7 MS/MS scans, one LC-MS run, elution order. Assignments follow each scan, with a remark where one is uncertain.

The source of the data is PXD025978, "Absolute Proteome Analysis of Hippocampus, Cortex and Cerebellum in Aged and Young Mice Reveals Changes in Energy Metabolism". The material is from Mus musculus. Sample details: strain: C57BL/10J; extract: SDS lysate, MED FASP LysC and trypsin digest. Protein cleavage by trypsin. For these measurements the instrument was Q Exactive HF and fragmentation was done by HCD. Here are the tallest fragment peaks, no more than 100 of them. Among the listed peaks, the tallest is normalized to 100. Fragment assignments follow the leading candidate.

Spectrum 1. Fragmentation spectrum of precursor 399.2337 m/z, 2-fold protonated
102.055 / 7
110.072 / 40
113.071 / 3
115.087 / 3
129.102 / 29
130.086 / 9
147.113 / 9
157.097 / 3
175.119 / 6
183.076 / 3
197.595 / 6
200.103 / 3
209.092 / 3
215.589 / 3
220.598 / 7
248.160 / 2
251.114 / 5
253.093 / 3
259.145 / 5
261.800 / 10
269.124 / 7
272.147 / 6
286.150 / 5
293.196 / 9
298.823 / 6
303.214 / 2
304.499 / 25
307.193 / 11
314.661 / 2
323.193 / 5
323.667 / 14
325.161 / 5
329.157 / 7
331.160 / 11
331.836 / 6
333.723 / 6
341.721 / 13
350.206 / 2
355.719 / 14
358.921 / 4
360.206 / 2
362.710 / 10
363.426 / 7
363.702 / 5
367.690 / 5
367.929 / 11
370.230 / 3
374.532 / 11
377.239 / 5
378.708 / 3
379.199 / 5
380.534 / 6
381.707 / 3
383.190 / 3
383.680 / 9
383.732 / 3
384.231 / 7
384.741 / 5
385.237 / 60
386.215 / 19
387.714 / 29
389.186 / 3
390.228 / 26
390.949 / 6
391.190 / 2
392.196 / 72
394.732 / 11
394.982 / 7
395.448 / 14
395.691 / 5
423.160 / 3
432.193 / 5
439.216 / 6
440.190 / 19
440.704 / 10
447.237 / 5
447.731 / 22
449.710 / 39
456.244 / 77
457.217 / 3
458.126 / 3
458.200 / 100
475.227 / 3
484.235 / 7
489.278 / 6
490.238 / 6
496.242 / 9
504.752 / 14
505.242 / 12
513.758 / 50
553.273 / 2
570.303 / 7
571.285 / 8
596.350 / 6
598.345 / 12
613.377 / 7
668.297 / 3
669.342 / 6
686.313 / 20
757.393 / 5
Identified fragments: none made
Leading candidate: none found

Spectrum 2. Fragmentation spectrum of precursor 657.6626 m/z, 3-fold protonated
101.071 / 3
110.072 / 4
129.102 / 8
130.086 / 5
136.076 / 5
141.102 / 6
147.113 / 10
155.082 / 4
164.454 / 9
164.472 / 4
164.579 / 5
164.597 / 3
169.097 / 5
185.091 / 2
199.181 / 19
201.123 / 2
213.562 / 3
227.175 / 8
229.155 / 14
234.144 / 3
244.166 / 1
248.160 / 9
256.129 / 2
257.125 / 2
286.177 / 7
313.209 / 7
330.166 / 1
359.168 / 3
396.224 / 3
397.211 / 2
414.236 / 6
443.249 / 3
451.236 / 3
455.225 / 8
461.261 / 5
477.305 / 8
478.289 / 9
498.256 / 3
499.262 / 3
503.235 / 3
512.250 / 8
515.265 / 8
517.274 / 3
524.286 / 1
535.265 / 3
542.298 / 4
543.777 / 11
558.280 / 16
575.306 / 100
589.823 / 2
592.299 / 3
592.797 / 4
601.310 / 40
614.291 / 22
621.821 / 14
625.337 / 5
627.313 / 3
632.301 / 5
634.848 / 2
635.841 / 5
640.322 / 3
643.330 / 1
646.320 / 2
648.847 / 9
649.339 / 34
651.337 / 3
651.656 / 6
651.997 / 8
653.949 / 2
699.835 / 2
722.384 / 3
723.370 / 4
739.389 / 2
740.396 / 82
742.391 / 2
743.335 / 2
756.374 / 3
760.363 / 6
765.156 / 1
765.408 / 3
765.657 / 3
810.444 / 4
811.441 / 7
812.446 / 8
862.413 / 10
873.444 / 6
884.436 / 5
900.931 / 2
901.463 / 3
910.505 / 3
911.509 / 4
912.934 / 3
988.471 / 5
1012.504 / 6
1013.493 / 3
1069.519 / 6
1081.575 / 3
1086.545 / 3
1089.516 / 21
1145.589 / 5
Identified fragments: none made
Leading candidate: no reliable match

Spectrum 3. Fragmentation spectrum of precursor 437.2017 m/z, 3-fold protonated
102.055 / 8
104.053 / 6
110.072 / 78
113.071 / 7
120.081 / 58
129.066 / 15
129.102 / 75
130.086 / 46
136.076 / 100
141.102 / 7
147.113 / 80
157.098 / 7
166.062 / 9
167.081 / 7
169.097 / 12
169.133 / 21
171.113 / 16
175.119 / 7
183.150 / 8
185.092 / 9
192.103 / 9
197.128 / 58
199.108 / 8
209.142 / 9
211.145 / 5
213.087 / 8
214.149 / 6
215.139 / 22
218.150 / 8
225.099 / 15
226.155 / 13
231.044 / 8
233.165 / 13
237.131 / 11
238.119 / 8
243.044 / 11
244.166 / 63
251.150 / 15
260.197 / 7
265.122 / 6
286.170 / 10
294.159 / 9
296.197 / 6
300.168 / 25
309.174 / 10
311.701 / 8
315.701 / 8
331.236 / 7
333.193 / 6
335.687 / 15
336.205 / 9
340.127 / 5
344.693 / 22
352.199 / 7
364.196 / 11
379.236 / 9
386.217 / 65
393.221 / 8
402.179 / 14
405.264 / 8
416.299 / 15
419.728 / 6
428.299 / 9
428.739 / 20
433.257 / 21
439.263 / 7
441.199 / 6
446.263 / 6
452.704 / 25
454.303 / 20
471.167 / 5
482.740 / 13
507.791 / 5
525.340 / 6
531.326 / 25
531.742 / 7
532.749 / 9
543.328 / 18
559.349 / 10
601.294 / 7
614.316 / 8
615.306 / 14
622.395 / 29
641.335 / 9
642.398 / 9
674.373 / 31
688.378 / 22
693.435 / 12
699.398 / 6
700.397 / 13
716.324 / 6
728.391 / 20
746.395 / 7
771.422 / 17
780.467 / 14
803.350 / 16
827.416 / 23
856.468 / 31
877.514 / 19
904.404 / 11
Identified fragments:
* 147.113 = y1 +K
* 333.193 = y2 +W
* 601.294 = y4 +HM
* 716.324 = y5 +N(+0.98)
* 803.350 = y6 +S
* 402.179 = y6^2
* 904.404 = y7 +T
* 452.704 = y7^2
* 129.102 = y1-H2O
* 130.086 = y1-NH3
* 102.055 = a1
* 215.139 = a2
* 340.127 = int SN(+0.98)H
* 471.167 = int SN(+0.98)HM
* 104.053 = imm. M
* 110.072 = imm. H
* 136.076 = imm. Y
Leading candidate: EIYTSN(+0.98)HMWK, secure
Mods: deamidation on N6
Intensity explained: 30%
Protein's organism: Mus musculus

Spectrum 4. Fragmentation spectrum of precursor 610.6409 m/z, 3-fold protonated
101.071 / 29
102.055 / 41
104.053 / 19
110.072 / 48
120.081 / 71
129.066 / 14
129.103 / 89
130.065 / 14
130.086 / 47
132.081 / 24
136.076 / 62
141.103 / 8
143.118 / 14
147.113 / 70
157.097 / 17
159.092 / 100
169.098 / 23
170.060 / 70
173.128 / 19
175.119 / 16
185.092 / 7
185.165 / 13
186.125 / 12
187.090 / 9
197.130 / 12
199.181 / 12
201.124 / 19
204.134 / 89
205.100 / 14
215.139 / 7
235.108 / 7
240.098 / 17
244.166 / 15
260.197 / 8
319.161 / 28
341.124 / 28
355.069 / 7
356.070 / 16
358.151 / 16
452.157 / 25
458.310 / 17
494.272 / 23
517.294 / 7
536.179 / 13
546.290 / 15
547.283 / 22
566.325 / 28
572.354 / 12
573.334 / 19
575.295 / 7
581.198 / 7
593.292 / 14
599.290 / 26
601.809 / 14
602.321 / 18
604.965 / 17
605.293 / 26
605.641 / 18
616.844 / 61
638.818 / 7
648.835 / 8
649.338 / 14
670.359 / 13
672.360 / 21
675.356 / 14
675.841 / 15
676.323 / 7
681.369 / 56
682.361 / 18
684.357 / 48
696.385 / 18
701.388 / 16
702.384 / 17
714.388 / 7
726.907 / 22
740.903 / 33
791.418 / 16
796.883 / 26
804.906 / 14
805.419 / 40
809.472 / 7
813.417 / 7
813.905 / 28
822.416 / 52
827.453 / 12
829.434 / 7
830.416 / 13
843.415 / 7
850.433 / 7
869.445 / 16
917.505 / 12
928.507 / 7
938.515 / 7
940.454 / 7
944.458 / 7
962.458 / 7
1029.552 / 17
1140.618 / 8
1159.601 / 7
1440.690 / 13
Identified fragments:
* 147.113 = y1 +K
* 204.134 = y2 +G
* 319.161 = y3 +D
* 917.505 = y8
* 566.325 = y10^2 +TL
* 616.844 = y11^2 +T
* 681.369 = y12^2 +E
* 822.416 = y15^2 +NGQ(-17.03)
* 358.151 = b3 +WNG
* 129.103 = y1-H2O
* 130.086 = y1-NH3
* 186.125 = y2-H2O
* 672.360 = y12-H2O^2
* 813.417 = y15-H2O^2
* 341.124 = b3-NH3
* 452.157 = b4-NH3
* 581.198 = b5-NH3
* 604.965 = precursor-NH3^3
* 102.055 = imm. E
* 159.092 = imm. W
Leading candidate: WNGQ(-17.03)ETTLTRELVDGK, uncertain; else WN(-17.03)GQETTLTRELVDGK, outside chance
Too few site-determining ions to place the modification firmly.

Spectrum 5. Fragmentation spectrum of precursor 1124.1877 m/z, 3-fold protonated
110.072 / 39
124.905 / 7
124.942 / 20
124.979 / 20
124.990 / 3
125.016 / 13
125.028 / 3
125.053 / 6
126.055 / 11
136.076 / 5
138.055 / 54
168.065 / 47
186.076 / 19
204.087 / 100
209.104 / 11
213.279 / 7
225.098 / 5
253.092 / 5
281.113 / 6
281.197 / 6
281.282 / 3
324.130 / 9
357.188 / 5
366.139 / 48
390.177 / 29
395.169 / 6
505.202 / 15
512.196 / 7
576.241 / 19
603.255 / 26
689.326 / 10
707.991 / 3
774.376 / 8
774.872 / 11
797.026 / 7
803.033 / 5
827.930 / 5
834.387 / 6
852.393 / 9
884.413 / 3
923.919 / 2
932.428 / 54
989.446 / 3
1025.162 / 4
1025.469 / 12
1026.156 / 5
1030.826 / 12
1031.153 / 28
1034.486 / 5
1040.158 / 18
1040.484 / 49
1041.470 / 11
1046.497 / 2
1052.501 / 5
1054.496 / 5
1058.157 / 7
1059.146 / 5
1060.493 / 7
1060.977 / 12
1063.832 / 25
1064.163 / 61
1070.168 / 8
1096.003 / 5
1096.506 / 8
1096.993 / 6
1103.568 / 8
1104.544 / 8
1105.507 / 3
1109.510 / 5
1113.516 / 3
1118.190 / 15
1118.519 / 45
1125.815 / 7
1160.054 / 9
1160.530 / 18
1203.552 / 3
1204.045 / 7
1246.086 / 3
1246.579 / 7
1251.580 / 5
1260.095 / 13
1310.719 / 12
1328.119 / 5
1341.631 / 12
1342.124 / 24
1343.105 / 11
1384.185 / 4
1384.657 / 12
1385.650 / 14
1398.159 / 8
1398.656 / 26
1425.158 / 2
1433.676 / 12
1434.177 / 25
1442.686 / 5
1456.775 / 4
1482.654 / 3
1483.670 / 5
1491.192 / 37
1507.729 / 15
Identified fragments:
* 390.177 = y3 +HAY
* 505.202 = y4 +N(+0.98)
* 576.241 = y5 +A
* 689.326 = y6 +I
* 852.393 = y7 +Y
* 1052.501 = y9 +SL
* 1251.580 = y11 +AQ
* 1507.729 = y15
* 357.188 = b3 +RAE
* 774.376 = b14^2
* 932.428 = b18^2
* 989.446 = b20^2 +GG
* 1060.493 = b22^2 +AA
* 1096.003 = b23^2 +A
* 1203.552 = b25^2 +QS
* 1260.095 = b26^2 +L
* 1341.631 = b27^2 +Y
* 1398.159 = b28^2 +I
* 1433.676 = b29^2 +A
* 1491.192 = b30^2 +N(+0.98)
* 1034.486 = y9-H2O
* 1025.469 = b10-NH3
* 923.919 = b18-NH3^2
* 1425.158 = b29-NH3^2
* 1482.654 = b30-NH3^2
* 1118.190 = precursor-H2O^3
* 1118.519 = precursor-NH3^3
* 324.130 = int AN(+0.98)H
* 395.169 = int AN(+0.98)HA
* 110.072 = imm. H
* 136.076 = imm. Y
* 774.872 = b14^2 13C
* 1096.506 = b23^2 13C
* 1342.124 = b27^2 13C
* 1398.656 = b28^2 13C
* 1434.177 = b29^2 13C
Leading candidate: RAEMNGLAAQGRYEGSGDGGAAAQSLYIAN(+0.98)HAY, probable
Mods: deamidation on N30
Intensity explained: 37%
Protein's organism: Mus musculus

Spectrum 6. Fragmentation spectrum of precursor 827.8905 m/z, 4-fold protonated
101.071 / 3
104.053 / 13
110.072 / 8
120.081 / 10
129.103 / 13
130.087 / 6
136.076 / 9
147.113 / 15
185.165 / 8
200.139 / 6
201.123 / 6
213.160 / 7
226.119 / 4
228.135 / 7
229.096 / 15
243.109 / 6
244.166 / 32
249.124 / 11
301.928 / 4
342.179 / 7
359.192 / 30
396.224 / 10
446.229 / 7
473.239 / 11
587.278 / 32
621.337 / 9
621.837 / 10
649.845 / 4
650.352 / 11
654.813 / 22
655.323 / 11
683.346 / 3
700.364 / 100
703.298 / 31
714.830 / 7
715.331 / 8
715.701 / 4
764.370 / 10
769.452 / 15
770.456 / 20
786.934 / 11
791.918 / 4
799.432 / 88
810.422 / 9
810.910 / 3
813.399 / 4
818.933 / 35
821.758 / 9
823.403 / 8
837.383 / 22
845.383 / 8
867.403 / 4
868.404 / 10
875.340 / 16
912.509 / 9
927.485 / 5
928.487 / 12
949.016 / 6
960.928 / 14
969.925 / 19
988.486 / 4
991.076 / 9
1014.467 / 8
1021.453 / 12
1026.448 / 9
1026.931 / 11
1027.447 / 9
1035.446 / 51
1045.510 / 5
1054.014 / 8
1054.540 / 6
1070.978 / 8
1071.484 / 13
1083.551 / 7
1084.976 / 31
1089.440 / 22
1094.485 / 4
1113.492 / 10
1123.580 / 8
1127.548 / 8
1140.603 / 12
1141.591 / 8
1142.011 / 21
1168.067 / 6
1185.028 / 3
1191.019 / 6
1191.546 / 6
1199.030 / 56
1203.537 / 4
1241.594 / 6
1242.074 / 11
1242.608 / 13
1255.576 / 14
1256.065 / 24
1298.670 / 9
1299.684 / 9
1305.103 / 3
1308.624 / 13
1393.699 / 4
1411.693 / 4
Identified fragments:
* 147.113 = y1 +K
* 359.192 = y3 +PD
* 473.239 = y4 +N
* 587.278 = y5 +N
* 700.364 = y6 +I
* 799.432 = y7 +V
* 912.509 = y8 +L
* 1140.603 = y11 +GGN
* 810.910 = y15^2
* 1054.014 = y19^2
* 1168.067 = y21^2 +DL
* 703.298 = b5
* 875.340 = b7 +GD
* 1089.440 = b9 +VD
* 969.925 = b16^2
* 1035.446 = b17^2 +M
* 1084.976 = b18^2 +V
* 1113.492 = b19^2 +G
* 1142.011 = b20^2 +G
* 1199.030 = b21^2 +N
* 1255.576 = b22^2 +L
* 837.383 = b22^3
* 1305.103 = b23^2 +V
* 129.103 = y1-H2O
* 130.087 = y1-NH3
* 683.346 = y6-NH3
* 1123.580 = y11-NH3
* 1045.510 = y19-NH3^2
* 960.928 = b16-H2O^2
* 1026.448 = b17-H2O^2
* 1026.931 = b17-NH3^2
* 446.229 = a3
* 823.403 = precursor-H2O^4
* 185.165 = int LV-CO
* 200.139 = int NL-CO
* 213.160 = int LV
* 228.135 = int NL
* 229.096 = int NN
* 342.179 = int INN
* 104.053 = imm. M
* 136.076 = imm. Y
Leading candidate: WRMNN(+0.98)GDVDLTNDRYSMVGGNLVINNPDK, probable; else WRMN(+0.98)NGDVDLTNDRYSMVGGNLVINNPDK, outside chance
Too few site-determining ions to place the modification firmly.
Mods: deamidation on N5
Intensity explained: 58%
Protein's organism: Mus musculus

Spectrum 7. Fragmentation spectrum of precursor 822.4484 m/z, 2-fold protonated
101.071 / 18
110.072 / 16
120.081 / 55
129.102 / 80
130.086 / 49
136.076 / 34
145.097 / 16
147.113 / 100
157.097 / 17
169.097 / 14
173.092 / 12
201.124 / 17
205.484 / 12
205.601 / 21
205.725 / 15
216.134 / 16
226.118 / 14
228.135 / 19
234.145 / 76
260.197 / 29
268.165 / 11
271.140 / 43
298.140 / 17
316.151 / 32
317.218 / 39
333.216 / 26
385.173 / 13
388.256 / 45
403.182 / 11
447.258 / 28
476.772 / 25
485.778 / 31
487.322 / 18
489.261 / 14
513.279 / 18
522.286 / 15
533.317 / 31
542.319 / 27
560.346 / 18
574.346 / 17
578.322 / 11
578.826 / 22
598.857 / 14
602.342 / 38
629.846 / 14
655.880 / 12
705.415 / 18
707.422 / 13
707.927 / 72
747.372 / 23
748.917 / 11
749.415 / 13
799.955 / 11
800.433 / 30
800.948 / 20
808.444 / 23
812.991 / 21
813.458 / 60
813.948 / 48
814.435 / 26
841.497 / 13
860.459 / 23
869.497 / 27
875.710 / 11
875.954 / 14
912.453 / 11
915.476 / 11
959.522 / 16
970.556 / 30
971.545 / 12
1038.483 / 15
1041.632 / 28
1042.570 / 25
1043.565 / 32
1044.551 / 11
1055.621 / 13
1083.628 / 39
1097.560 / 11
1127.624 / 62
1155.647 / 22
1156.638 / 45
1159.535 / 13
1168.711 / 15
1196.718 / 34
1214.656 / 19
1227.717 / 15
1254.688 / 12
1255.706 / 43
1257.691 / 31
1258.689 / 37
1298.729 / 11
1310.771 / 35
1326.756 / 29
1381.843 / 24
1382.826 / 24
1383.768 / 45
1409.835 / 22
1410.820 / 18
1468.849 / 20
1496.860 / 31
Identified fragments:
* 147.113 = y1 +K
* 747.372 = y6
* 860.459 = y7 +I
* 959.522 = y8 +V
* 1127.624 = y10 +PA
* 1214.656 = y11 +S
* 201.124 = b2 +LS
* 316.151 = b3 +D
* 129.102 = y1-H2O
* 130.086 = y1-NH3
* 298.140 = b3-H2O
* 101.071 = imm. Q
Leading candidate: LSDLSPAVIAQTNWK at M+1, probable
Mods: none
Intensity explained: 18%
Protein's organism: Mus musculus